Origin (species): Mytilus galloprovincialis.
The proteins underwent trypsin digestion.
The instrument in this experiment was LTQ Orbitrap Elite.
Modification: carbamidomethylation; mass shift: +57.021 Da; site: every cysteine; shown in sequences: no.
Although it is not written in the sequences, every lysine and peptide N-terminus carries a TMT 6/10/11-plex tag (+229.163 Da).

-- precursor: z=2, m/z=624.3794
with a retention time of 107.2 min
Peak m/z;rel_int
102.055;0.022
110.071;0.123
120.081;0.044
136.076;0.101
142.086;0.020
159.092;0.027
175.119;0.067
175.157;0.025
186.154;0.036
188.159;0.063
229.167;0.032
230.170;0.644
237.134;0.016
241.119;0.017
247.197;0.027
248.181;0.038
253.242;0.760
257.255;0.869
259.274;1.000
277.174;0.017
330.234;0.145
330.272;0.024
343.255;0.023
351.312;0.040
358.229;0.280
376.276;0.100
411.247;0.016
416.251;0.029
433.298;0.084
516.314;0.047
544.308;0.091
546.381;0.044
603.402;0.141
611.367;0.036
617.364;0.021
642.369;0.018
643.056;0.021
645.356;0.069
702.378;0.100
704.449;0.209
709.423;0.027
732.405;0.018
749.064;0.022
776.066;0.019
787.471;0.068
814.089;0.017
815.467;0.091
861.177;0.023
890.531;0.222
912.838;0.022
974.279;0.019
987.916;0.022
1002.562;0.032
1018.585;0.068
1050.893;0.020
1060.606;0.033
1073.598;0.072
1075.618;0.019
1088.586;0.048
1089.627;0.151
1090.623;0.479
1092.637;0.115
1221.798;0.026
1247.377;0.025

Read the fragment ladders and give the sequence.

The 2+ precursor ion, m/z 624.3794, has neutral mass 1246.744 Da.

y series, reading in from the C-terminus, initial value water plus a proton (19.018):
y1 376.276: +357.258 = K(+229.16)
y2 433.298: +57.022 = G
y3 546.381: +113.083 = L/I
y4 603.402: +57.021 = G
y5 704.449: +101.047 = T
y6 890.531: +186.082 = W
What remains between the final y ion and the whole peptide (MH+)? 357.22 = Q with the terminal +229.16

From a start of one proton (1.007), the b ions read from the N-terminal end:
b1 358.229: +357.222 = Q with the terminal +229.16
b2 544.308: +186.079 = W
b3 645.356: +101.048 = T
b4 702.378: +57.022 = G
b5 815.467: +113.089 = L/I
(MH+ - H2O) less the final b ion: 414.27 = a gap that could be G + K(+229.16)

The sequence assigned to this spectrum is QWTGLGK, and its computed mass is 1246.744 Da. The mass differences alone cannot distinguish L from I.

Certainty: 99%
Explained peaks: 159.09 (immonium W) | 230.17 (cleaved tag) | 330.23 (a1) | 358.23 (b1) | 376.28 (y1) | 433.30 (y2) | 516.31 (a2) | 544.31 (b2) | 546.38 (y3) | 603.40 (y4) | 617.36 (a3) | 645.36 (b3) | 702.38 (b4) | 704.45 (y5) | 787.47 (a5) | 815.47 (b5) | 890.53 (y6)